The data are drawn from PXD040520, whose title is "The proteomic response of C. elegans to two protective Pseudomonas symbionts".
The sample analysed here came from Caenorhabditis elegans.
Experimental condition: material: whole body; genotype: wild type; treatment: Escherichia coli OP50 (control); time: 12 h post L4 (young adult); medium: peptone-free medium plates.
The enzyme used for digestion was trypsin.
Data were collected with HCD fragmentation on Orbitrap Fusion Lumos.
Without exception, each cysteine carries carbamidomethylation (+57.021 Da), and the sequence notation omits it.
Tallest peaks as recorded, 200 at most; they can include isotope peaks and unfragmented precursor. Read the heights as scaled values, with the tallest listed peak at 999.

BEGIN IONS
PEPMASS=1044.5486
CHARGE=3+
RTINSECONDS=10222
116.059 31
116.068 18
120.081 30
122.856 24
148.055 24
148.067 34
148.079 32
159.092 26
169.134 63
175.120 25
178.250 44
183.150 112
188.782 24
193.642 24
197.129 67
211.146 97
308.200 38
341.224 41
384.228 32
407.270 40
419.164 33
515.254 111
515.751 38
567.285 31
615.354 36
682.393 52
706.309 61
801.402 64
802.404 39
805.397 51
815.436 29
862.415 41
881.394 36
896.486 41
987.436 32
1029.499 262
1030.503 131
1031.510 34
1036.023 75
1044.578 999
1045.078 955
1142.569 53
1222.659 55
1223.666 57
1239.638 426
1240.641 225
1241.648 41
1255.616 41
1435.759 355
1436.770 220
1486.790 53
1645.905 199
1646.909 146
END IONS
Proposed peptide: FTNEVDVGQIGINVPIPVPLPMFSFTGSR
Assignment confidence: 0.90
Could also be: nothing close
PTMs: none | Formula: C144H223N35O41S | Calculated mass: 3130.6161 Da | Precursor error: +2.5 ppm | Intensity explained: 50% | Bond coverage: 10 of 28 | Protein's organism: Caenorhabditis elegans | Observed mass: 3130.624 Da | Residues the ladder does not order: F1-D6, Q9-V14, P15-I16, P17-V18, P21-M22, F23-S28
What each peak is: 1239.638 [y11]; 1435.759 [y13]; 1029.499 [y9]; 1240.641 [y11 isotope]; 1436.770 [y13 isotope]; 1645.905 [y15]; 1646.909 [y15 isotope]; 1030.503 [y9 isotope]; 183.150 [internal-PI-CO]; 515.254 [y9++]; 211.146 [internal-PI]; 801.402 [y7]; 706.309 [b6]; 1142.569 [y10]; 1486.790 [b14]; 805.397 [b7]; 1241.648 [y11 2nd isotope]; 862.415 [b8]; 407.270 [internal-VPIP]; 802.404 [y7 isotope]; 308.200 [internal-PIP]; 515.751 [y9++ isotope]; 1031.510 [y9 2nd isotope]; 384.228 [internal-GINV]; 120.081 [F immonium]; 175.120 [y1]